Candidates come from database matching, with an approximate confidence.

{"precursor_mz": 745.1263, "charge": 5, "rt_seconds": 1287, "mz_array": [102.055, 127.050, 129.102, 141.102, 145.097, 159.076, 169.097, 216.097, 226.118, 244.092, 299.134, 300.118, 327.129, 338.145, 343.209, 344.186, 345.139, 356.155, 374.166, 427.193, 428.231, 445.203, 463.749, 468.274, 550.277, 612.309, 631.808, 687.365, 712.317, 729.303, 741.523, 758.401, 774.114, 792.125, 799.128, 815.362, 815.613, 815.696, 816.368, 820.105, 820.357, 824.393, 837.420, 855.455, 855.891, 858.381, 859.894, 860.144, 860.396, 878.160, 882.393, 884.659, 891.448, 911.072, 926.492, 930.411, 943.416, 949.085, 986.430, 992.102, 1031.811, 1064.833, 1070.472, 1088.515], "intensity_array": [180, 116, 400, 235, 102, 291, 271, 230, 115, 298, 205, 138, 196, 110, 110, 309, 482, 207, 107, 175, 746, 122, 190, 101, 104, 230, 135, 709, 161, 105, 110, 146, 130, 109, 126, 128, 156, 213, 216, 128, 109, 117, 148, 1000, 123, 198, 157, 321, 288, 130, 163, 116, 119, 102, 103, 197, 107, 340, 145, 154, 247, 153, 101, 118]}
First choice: TGGGTASGGTEGGSAESEGAKIDASKNEEDEGHSNSSPR as its M+1 isotope (90%)
Modified residues: none | Monoisotopic mass: 3719.6015 Da | Species: Homo sapiens
Peak labels: imm. E 102.055; b_2 159.076; b_3 216.097; int. EGG 244.092; int. GGTE 345.139; b_5-H2O 356.155; b_5 374.166; b_6-H2O 427.193; b_6 445.203; y_13^2 729.303; prec-NH3^5 741.523; y_23^3 815.362; y_23^3 M+1 815.696; y_24^3 858.381; y_26^3 911.072; y_28^3 949.085; y_18^2 986.430; y_29^3 992.102

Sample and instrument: Taxon: Homo sapiens. The sample: method: strong cation exchange fractionation; extract: strong cation exchange peptide fraction; fraction: SCX fraction 4. The data were collected using HCD fragmentation.